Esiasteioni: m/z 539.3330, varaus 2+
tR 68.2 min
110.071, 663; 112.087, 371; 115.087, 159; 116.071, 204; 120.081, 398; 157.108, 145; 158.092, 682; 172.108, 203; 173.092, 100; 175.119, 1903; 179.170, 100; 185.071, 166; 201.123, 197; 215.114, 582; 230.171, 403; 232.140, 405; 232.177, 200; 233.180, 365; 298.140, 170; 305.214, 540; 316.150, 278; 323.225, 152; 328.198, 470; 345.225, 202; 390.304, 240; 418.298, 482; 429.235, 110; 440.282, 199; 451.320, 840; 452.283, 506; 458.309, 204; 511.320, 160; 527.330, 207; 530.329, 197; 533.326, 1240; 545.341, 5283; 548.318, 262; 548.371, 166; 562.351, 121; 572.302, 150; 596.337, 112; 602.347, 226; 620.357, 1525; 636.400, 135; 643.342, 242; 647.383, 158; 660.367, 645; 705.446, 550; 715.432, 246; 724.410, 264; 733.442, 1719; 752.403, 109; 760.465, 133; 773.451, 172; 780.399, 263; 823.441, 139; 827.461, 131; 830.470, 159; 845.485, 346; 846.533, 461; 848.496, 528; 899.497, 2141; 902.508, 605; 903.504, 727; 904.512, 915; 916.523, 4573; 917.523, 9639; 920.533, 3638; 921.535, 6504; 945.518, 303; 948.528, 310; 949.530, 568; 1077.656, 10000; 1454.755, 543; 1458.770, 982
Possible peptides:
  (+304.21)-LDSIIGR, 0.85
  (+304.21)-IDSLLGR, 0.05
  (+304.21)-IDSILGR, 0.05
Mass alone cannot separate the I and L versions.
Mods: a TMTpro tag on the N-terminus
Elemental formula: C41[13C]7H85N11[15N]2O14
Precursor error: -0.0 ppm
Intensity explained: 42%
Measured neutral mass: 1076.651 Da
Residues whose order the peaks leave open: none
Fragment matches (top candidate): 112.09 = imm. R-NH3, 157.11 = y1-H2O, 158.09 = y1-NH3, 175.12 = y1, 215.11 = y2-NH3, 232.14 = y2, 298.14 = int DSI-H2O, 305.21 = cleaved tag, 316.15 = int DSI, 328.20 = y3-NH3, 345.23 = y3, 390.30 = a1, 418.30 = b1, 429.24 = int DSII, 458.31 = y4, 527.33 = y5-H2O, 530.33 = parent-H2O(2+), 533.33 = b2, 545.34 = y5, 602.35 = b3-H2O, 620.36 = b3, 643.34 = y6-NH3, 660.37 = y6, 705.45 = a4, 715.43 = b4-H2O, 733.44 = b4, 846.53 = b5, 1077.66 = parent

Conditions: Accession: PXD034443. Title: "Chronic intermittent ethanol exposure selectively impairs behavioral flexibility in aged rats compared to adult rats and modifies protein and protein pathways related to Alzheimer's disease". The origin of the sample is Rattus norvegicus. The sample: material: hippocampus; time: aged (70 weeks old at start); tmt mix: ethanol gavage and water gavage rats; fraction: 12. The protein sample was treated with trypsin for digestion. Instrument | Q Exactive HF.